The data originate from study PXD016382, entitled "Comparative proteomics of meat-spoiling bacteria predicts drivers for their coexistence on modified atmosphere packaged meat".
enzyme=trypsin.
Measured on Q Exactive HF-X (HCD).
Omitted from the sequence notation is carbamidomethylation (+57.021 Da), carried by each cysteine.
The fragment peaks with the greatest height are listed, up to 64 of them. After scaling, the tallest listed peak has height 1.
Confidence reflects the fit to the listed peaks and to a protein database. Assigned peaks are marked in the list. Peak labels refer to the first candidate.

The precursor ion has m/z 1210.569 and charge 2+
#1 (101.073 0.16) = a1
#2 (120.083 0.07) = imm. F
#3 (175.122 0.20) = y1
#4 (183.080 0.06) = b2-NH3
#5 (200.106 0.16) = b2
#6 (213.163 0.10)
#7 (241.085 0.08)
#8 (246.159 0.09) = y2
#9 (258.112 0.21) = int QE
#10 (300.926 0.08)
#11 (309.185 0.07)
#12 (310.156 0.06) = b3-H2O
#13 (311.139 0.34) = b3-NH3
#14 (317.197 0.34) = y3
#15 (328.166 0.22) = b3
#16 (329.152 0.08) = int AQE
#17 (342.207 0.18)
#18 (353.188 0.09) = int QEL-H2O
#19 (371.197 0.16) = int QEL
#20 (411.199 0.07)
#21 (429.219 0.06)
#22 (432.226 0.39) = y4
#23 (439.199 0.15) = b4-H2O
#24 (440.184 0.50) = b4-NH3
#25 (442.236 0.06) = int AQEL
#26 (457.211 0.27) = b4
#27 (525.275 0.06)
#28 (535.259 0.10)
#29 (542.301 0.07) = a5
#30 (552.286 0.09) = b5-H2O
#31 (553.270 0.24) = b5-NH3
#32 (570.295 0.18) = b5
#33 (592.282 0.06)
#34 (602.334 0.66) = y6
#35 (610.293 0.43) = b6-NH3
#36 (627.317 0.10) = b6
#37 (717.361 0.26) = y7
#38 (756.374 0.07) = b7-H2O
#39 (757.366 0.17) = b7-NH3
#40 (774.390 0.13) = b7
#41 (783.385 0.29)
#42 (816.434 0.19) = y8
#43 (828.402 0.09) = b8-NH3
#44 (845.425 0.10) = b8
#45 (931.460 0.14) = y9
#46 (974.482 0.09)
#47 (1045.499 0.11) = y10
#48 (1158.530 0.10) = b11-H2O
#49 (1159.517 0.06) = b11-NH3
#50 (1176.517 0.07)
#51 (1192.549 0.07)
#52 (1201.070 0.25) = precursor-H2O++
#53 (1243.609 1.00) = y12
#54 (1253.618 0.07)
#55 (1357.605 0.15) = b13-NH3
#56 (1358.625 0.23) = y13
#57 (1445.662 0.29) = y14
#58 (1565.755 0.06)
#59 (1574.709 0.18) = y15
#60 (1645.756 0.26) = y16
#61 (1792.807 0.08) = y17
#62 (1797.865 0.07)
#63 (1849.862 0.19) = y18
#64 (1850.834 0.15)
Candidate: QAQELGFAESDPTNDVDGIDAAR as its M+1 isotope (probable)
Mods: none
Chemical formula: C100H155N29O41